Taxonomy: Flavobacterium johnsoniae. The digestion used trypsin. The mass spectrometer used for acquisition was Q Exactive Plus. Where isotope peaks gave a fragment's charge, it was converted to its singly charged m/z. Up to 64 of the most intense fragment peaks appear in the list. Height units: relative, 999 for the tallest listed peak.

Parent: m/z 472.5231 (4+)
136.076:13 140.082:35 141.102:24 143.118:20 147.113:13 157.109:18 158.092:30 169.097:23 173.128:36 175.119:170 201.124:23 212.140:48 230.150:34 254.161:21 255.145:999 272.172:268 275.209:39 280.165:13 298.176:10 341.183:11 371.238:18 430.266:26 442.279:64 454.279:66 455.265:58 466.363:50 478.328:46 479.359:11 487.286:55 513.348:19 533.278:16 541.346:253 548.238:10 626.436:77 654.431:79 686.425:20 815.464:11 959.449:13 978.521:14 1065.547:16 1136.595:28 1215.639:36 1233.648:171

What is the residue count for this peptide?
Length: 17 residues.

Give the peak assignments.
- 147.113: y1+ +K
- 275.209: y2+ +K
- 487.286: y4+ +PD
- 686.425: y6+ +AK
- 815.464: y7+ +E
- 978.521: y8+ +Y
- 1065.547: y9+ +S
- 533.278: y9++
- 1136.595: y10+ +A
- 1233.648: y11+ +P
- 371.238: b3+ +RIT
- 541.346: b5+ +IG
- 654.431: b6+ +L
- 1215.639: y11-H2O+
- 513.348: a5+
- 626.436: a6+
- 341.183: int KPD
- 548.238: int PASYE
- 136.076: imm(Y)

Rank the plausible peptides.
RITIGLPASYEAKPDKK (confidence 99%)

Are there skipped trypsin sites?
2, C-terminal to R1 and K16.

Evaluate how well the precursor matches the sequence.
The error is +0.4 ppm, given a calculated m/z of 472.5229.

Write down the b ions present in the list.
b3, b5 and b6.

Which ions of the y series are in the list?
y1, y2, y4, y6, y7, y8, y9, y10 and y11.